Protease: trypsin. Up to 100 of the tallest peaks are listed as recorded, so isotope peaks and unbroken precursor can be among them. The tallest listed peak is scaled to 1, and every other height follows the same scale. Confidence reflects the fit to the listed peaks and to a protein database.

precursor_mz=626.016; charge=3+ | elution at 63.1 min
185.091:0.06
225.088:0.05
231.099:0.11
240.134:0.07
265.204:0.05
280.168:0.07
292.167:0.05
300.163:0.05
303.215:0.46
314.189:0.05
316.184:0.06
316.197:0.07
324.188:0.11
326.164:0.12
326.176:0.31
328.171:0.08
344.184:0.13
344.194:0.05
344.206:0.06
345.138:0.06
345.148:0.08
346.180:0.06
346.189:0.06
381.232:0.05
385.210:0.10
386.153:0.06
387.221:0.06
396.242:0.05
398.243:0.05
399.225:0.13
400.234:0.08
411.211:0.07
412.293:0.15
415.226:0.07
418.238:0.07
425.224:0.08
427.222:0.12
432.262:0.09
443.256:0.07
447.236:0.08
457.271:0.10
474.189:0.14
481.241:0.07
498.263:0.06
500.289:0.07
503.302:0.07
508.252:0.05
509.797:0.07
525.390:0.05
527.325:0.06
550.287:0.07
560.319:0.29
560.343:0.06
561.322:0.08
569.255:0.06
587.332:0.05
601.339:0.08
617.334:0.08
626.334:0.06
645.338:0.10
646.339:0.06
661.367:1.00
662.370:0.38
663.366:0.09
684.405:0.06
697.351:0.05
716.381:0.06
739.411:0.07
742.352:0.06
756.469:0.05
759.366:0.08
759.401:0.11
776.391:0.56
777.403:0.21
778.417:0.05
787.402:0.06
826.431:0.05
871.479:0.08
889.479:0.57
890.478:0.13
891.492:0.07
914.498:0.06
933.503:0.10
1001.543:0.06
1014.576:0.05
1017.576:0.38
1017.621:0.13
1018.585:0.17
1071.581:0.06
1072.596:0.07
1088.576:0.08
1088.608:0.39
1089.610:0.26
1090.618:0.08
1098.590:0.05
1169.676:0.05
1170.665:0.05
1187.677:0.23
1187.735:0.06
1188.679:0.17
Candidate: MTLTEIVAKIDTGAEKR
Conf.: 99%
Not ruled out: none
Modified residues: none; Molecular formula: C80H142N22O27S; Backbone bonds with an ion: 12 of 16; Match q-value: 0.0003; Residues the ladder does not order: M1-L3, E5-I6, K16-R17
Annotated peaks:
661.367	y6
889.479	y8
776.391	y7
303.215	y2
1088.608	y10
1017.576	y9
662.370	y6 M+1
326.176	internal LTE-H2O
560.319	y5
1089.610	y10 M+1
1187.677	y11
1188.679	y11 M+1
1018.585	y9 M+1
412.293	internal IVAK
344.184	internal LTE
890.478	y8 M+1
231.099	internal TE
457.271	internal LTEI
432.262	y3
561.322	y5 M+1
328.171	b3-H2O
447.236	b4
759.366	y7-NH3
871.479	y8-H2O
1090.618	y10 M+2
503.302	y4
415.226	y3-NH3
443.256	internal TEIV
500.289	y9-H2O++
1071.581	y10-NH3
787.402	b15++
346.180	b3
778.417	b15-H2O++
1169.676	y11-H2O
1170.665	y11-NH3